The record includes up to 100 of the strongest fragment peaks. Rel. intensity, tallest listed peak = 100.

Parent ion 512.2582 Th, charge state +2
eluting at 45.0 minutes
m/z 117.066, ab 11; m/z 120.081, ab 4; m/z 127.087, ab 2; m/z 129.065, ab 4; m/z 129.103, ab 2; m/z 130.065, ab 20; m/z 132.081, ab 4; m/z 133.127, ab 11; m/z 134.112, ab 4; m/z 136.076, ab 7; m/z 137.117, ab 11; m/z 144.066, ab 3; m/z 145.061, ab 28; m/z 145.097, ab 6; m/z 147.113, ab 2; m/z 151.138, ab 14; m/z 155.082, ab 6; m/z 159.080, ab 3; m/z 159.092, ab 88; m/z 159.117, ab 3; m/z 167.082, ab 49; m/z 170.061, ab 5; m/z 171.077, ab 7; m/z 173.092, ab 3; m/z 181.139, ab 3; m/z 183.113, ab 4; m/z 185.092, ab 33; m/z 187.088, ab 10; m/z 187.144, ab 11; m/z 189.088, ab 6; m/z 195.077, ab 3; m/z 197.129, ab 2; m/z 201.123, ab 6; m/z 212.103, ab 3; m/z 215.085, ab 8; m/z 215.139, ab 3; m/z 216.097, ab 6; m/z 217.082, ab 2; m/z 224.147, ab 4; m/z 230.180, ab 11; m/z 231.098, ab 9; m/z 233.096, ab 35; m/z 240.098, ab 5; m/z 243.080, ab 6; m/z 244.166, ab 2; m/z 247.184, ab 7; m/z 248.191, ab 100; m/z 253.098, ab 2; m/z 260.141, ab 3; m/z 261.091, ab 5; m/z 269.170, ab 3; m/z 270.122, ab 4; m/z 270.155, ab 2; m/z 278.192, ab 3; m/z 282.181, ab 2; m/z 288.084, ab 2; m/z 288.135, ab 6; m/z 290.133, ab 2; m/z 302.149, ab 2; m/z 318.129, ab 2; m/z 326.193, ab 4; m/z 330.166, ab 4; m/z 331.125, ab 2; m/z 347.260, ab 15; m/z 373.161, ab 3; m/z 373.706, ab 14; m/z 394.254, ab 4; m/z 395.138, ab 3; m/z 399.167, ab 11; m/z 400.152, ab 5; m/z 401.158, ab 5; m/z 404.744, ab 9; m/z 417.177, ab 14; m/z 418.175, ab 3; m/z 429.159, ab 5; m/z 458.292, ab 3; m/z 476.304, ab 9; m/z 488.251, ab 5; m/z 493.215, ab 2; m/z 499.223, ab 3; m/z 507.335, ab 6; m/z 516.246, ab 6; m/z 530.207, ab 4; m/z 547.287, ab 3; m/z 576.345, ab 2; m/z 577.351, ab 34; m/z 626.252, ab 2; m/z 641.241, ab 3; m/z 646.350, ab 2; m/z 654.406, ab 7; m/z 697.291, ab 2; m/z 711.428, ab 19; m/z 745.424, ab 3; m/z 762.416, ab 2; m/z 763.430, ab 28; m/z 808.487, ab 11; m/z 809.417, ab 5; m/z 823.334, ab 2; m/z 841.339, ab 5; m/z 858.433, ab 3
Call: EMWTEVPK[Label:2H(4)]
Confidence: 99%
Other possibilities: none found
Mods: a SILAC label on K8 | Monoisotopic mass: 1022.5045 Da | Precursor mass error: -2.6 ppm | Backbone bonds with an ion: 6 of 7 | Protein's organism: Homo sapiens | Observed mass: 1022.502 Da | Residues the ladder does not order: E1-M2
Peak labels: y1+ = 151.138, y2+ = 248.191, y3+ = 347.260, y4+ = 476.304, y5+ = 577.351, y6+ = 763.430, b2+ = 261.091, y1-H2O+ = 133.127, y1-NH3+ = 134.112, y2-H2O+ = 230.180, y4-H2O+ = 458.292, y6-H2O+ = 745.424, y6-NH3++ = 373.706, b2-H2O+ = 243.080, b3-H2O+ = 429.159, b4-H2O+ = 530.207, a2+ = 233.096, int VP = 197.129, int TE = 231.098, int WT-CO = 260.141, int WT-H2O = 270.122, int WT = 288.135, int MW-CO = 290.133, int MW = 318.129, int TEV = 330.166, int WTE-H2O = 399.167, int WTE = 417.177, int WTEV = 516.246, imm. W = 159.092

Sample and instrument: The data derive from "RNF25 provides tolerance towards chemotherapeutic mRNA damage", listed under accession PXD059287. The sample derives from Homo sapiens. Sample conditions: strain: HAP1; material: cells; dose: 5 µM; time: 4 hours; extract: diGly (ubiquitin remnant) peptide enrichment. Peptides were produced with trypsin as the protease. Mass spectrometer: Q Exactive Plus. Fragmentation method: HCD.